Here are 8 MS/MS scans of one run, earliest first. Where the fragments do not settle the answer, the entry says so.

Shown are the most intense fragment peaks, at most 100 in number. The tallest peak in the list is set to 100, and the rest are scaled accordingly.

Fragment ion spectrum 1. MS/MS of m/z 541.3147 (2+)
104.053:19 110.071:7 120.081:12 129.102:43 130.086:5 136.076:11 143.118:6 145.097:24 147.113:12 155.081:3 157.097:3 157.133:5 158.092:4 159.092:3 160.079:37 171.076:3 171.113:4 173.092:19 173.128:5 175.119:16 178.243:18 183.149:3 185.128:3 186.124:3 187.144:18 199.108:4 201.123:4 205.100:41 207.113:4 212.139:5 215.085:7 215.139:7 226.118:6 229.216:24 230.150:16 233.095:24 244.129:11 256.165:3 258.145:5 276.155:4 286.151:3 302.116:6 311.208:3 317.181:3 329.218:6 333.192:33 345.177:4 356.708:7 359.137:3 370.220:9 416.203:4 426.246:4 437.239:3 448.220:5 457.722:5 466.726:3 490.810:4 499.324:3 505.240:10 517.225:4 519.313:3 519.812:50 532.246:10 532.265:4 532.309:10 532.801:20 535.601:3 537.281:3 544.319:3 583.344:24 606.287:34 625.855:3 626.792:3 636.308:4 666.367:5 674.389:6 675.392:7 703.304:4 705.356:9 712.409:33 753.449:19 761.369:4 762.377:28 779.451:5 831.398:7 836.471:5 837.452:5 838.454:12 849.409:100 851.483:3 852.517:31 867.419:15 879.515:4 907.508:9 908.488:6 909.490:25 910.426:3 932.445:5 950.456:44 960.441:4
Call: unassigned

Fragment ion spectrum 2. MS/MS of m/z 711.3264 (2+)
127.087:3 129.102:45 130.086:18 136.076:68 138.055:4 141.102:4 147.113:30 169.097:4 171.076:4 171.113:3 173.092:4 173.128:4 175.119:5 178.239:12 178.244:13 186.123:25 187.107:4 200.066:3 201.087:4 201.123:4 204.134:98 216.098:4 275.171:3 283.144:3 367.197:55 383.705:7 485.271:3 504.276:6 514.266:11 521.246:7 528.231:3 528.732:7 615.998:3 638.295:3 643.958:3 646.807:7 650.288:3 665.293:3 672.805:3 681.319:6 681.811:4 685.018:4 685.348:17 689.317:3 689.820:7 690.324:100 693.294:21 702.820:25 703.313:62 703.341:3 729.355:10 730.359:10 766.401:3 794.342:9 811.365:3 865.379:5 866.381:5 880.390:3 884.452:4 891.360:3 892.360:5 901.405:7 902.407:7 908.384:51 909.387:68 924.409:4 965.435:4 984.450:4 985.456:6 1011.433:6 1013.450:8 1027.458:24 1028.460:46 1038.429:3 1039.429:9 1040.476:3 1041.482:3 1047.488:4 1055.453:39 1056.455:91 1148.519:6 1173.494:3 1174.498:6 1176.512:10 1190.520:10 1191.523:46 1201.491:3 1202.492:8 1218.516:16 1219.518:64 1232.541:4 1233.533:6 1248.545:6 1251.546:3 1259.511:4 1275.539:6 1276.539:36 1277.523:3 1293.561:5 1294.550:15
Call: [Carbamyl]-SSFRGDTNFYGK
Match confidence: moderate, 80%
Not ruled out: -
Peak identities:
ion	m/z
y1-H2O	129.10
y1-NH3	130.09
Y immonium	136.08
y1	147.11
y2-H2O	186.12
y2-NH3	187.11
b2-H2O	200.07
y2	204.13
y3	367.20
y4	514.27
b4	521.25
b9++	528.23
b6	693.29
y6	729.36
b7	794.34
a8	880.39
b8-NH3	891.36
y8	901.41
y8 isotope	902.41
b8	908.38
a9	1027.46
b9-NH3	1038.43
y9-NH3	1040.48
y9-NH3 isotope	1041.48
b9	1055.45
a10	1190.52
b10-NH3	1201.49
b10	1218.52
b11	1275.54

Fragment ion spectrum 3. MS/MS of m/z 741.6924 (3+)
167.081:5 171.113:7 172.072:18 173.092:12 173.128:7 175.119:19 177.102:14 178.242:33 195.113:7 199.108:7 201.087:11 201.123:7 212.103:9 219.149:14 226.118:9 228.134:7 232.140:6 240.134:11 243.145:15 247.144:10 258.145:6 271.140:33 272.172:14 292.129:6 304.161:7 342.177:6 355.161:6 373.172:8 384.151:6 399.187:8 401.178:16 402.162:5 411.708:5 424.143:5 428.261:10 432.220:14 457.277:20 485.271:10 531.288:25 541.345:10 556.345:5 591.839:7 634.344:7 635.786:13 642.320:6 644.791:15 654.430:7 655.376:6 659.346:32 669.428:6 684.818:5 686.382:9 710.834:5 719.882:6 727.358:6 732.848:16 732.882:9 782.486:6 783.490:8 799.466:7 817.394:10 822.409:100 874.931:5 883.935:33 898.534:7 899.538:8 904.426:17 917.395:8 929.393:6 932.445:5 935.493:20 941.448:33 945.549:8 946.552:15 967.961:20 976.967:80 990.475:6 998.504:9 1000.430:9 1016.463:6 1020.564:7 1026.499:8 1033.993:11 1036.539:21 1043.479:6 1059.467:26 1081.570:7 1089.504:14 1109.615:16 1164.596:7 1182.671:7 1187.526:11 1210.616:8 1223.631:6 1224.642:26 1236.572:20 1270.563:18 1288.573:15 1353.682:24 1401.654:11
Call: [Carbamyl]-GAVADTRDTEQTLYQVQER
Match confidence: moderate, 80%
Not ruled out: -
Peak identities:
ion	m/z
internal AV	171.11
b2	172.07
y1	175.12
internal QV	228.13
a3	243.15
b3	271.14
internal YQ	292.13
y2	304.16
b4	342.18
y6++	411.71
y3	432.22
y4	531.29
b12-H2O++	635.79
y5-NH3	642.32
b12++	644.79
y5	659.35
y6	822.41
y14-H2O++	874.93
y14++	883.94
y15-H2O++	932.45
y7	935.49
y15++	941.45
y16-H2O++	967.96
y16++	976.97
b18-NH3++	1016.46
y17++	1026.50
y8	1036.54
b10	1059.47
y9	1164.60
b11	1187.53
b12-H2O	1270.56
b12	1288.57
b13	1401.65

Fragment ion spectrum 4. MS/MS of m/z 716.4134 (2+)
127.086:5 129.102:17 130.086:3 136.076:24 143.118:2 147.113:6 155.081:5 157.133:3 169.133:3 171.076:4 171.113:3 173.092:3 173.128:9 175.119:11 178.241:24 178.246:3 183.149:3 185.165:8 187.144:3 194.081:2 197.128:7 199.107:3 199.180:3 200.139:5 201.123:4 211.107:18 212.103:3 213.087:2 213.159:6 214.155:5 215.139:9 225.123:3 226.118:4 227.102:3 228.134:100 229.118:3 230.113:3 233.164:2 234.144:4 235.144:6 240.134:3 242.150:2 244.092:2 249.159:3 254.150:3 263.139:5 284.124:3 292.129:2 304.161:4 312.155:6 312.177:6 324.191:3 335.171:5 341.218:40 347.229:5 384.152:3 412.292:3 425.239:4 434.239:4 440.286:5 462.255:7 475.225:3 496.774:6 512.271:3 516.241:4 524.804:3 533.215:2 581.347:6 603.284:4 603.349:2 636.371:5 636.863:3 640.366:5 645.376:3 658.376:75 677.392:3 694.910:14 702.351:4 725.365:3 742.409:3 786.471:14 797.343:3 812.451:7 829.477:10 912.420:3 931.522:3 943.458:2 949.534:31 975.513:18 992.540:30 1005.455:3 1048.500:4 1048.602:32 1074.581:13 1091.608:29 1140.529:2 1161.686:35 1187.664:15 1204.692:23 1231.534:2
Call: VQIVYK[Carbamyl]PVDLSK
Match confidence: strong, 90%
Not ruled out: -
Peak identities:
ion	m/z
y1-H2O	129.10
y1-NH3	130.09
Y immonium	136.08
y1	147.11
internal PV-CO	169.13
internal LS-CO	173.13
internal IV-CO	185.17
internal PV	197.13
a2	200.14
internal LS	201.12
b2-NH3	211.11
internal IV	213.16
internal QI-CO	214.16
b2	228.13
internal DL	229.12
y2	234.14
internal VY-CO	235.14
internal QI	242.15
internal VY	263.14
internal PVD	312.16
b3-NH3	324.19
internal YK[Carbamyl]	335.17
b3	341.22
y3	347.23
a4	412.29
internal PVDL	425.24
internal VYK[Carbamyl]	434.24
b4	440.29
y4	462.26
y8++	496.77
internal PVDLS	512.27
b5	603.35
y6-H2O	640.37
y6	658.38
y7-NH3	812.45
y7	829.48
y8-NH3	975.51
y8	992.54
y9-NH3	1074.58
y9	1091.61
y10-NH3	1187.66
y10	1204.69

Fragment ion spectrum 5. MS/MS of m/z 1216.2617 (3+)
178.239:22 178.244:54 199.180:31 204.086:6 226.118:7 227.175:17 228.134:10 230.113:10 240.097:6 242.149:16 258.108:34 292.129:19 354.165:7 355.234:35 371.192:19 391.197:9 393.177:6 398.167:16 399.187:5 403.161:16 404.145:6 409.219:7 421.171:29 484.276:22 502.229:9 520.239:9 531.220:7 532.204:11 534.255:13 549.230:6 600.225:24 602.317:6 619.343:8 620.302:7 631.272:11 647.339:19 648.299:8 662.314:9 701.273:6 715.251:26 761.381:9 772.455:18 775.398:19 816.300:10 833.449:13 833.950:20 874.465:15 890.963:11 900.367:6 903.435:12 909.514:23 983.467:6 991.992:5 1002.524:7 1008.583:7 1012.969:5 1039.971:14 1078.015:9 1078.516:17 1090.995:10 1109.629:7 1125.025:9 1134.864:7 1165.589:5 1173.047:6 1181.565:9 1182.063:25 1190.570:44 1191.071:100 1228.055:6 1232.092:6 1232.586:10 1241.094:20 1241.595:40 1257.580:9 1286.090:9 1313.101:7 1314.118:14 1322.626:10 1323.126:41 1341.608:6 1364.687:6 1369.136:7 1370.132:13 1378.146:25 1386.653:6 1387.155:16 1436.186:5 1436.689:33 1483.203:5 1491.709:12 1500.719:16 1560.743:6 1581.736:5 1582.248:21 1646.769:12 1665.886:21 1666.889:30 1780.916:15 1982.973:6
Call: ILQEYQVQYTPQGDSDN[Deamidated]GKENQTVHKNLDGLL selected as M+1
Match confidence: strong, 85%
Not ruled out: -
Peak identities:
ion	m/z
a2	199.18
b2	227.18
b3	355.23
internal LQE	371.19
internal YQV	391.20
internal QYT	393.18
internal PQGD	398.17
internal QEY-H2O	403.16
internal QEY	421.17
b4	484.28
internal EYQV	520.24
internal LQEY	534.26
internal QEYQ	549.23
internal PQGDSD	600.23
y11++	619.34
b5	647.34
y7	772.46
b6	775.40
y15++	833.45
y15++ isotope	833.95
b7	874.47
y16++	890.96
y8	909.51
y18++	991.99
b8	1002.52
y9	1008.58
y20++	1078.02
y20++ isotope	1078.52
y10	1109.63
b9	1165.59
y22-H2O++	1181.57
y22-NH3++	1182.06
y22++	1190.57
y22++ isotope	1191.07
y23-H2O++	1232.09
y23-NH3++	1232.59
y23++	1241.09
y23++ isotope	1241.60
y24-NH3++	1314.12
y24++	1322.63
y24++ isotope	1323.13
b24++	1369.14
y25-NH3++	1378.15
y25++	1386.65
y25++ isotope	1387.16
y26++	1436.19
y26++ isotope	1436.69
y27-NH3++	1491.71
y28++	1581.74
y28++ isotope	1582.25
b14-NH3	1646.77
y15	1665.89
y15 isotope	1666.89
y16	1780.92
y18	1982.97

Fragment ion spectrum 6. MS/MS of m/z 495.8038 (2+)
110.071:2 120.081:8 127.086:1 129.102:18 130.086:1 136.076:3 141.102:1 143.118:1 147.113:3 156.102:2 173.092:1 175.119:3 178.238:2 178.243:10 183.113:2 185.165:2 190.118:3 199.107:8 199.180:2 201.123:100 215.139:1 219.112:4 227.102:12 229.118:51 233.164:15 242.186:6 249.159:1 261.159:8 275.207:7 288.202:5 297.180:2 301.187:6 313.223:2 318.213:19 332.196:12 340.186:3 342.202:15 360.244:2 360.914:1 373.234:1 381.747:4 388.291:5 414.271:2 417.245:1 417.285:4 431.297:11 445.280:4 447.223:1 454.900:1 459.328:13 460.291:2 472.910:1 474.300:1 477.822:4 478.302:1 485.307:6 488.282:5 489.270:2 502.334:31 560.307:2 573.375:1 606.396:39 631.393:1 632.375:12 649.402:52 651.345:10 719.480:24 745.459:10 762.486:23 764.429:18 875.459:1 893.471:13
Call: DIIFAIK[Carbamyl]K
Match confidence: strong, 90%
Not ruled out: -
Peak identities:
ion	m/z
F immonium	120.08
y1-H2O	129.10
y1-NH3	130.09
y1	147.11
a2	201.12
internal FA	219.11
b2	229.12
internal IF-CO	233.16
internal IF	261.16
y2-NH3	301.19
y2	318.21
internal IFA	332.20
b3	342.20
y6-NH3++	373.23
y6++	381.75
y3-NH3	414.27
y3	431.30
internal IIFA	445.28
y4-NH3	485.31
b4	489.27
y4	502.33
b5	560.31
y5-NH3	632.38
y5	649.40
y6-NH3	745.46
y6	762.49

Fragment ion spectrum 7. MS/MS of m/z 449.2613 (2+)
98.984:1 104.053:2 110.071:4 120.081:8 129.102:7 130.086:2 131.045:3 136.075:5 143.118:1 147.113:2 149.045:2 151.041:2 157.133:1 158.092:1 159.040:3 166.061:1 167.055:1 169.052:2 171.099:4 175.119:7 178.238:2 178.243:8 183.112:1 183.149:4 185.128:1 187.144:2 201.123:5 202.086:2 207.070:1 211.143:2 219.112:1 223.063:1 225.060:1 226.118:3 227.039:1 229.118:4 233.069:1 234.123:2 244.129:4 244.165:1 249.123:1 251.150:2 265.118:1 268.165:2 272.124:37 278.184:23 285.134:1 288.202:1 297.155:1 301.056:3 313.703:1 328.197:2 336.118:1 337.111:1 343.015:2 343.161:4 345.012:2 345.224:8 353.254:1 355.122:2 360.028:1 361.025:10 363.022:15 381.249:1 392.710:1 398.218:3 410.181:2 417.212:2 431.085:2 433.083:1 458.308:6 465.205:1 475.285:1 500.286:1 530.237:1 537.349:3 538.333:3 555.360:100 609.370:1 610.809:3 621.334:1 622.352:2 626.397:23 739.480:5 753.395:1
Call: [Carbamyl]-DLAPIGIR
Match confidence: strong, 85%
Not ruled out: -
Peak identities:
ion	m/z
a1	131.05
internal LA-CO	157.13
y1-NH3	158.09
b1	159.04
y1	175.12
internal PI-CO	183.15
internal LA	185.13
internal PI	211.14
a2	244.13
internal PIG	268.17
b2	272.12
y5++	278.18
y2	288.20
y6++	313.70
y3-NH3	328.20
b3	343.16
y3	345.22
internal PIGI	381.25
y4	458.31
y5-NH3	538.33
y5	555.36
y6-NH3	609.37
y6	626.40
y7	739.48

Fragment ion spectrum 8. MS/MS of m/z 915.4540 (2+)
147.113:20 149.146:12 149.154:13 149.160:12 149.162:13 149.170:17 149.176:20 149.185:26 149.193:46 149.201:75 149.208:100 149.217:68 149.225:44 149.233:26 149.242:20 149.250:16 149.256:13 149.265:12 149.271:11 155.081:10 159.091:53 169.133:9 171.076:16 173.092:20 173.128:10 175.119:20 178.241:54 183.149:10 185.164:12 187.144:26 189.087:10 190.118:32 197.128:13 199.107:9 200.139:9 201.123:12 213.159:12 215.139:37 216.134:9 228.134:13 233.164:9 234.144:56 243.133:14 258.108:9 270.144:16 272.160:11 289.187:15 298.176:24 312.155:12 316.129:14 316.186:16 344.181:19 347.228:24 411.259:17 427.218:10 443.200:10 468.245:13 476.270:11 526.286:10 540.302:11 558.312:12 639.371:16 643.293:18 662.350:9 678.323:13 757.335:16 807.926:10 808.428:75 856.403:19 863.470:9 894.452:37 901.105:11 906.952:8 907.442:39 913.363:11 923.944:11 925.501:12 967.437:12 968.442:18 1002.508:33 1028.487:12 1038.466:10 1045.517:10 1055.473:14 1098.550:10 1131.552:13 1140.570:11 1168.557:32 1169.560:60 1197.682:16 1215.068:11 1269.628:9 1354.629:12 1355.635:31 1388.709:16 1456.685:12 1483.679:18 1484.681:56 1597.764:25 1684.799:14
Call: [Carbamyl]-GDARPAEIDSLWEISK
Match confidence: weak, 45%
Not ruled out: -
Peak identities:
ion	m/z
y1	147.11
W immonium	159.09
y2-H2O	216.13
y2	234.14
y3	347.23
b4	443.20
y4	476.27
y5	662.35
y14++	807.93
b9	968.44
b10	1055.47
b11	1168.56
b12	1354.63
b13	1483.68

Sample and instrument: The sample comes from Homo sapiens. Sample conditions: material: post mortem brain cortex. Cleavage enzyme: trypsin. Spectra were recorded on Orbitrap Fusion Lumos using HCD fragmentation.